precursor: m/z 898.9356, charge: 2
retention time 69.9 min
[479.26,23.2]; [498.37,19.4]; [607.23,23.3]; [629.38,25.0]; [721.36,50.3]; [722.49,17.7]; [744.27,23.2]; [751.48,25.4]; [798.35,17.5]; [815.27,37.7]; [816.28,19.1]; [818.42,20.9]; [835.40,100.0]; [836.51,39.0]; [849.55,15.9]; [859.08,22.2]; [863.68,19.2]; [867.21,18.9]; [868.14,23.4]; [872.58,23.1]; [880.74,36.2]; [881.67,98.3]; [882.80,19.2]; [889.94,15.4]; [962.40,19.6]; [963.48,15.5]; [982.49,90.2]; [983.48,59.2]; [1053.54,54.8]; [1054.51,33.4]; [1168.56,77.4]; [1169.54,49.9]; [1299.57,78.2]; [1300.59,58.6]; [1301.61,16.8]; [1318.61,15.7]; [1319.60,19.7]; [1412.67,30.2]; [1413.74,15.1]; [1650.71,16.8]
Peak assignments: 479.26 (y5), 607.23 (y6), 721.36 (y7), 835.40 (y8), 982.49 (y9), 1053.54 (y10), 1168.56 (y11), 1299.57 (y12), 1412.67 (y13), 498.37 (b5), 629.38 (b6), 744.27 (b7), 815.27 (b8), 962.40 (b9), 1318.61 (b12), 1650.71 (b16), 818.42 (y8-NH3), 889.94 (precursor-H2O^2), 722.49 (y7 M+1), 816.28 (b8 M+1), 836.51 (y8 M+1), 983.48 (y9 M+1), 1054.51 (y10 M+1), 1169.54 (y11 M+1), 1300.59 (y12 M+1), 1413.74 (y13 M+1)
Best match: LAAEIMDAFNNQGGAFK (very high, 99%)
Modifications: none
Monoisotopic mass: 1795.8563 Da

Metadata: The proteins were cleaved with trypsin. Instrument: LTQ Orbitrap Velos; fragmentation: CID. Low-resolution MS/MS; allow 0.5 m/z on fragment masses.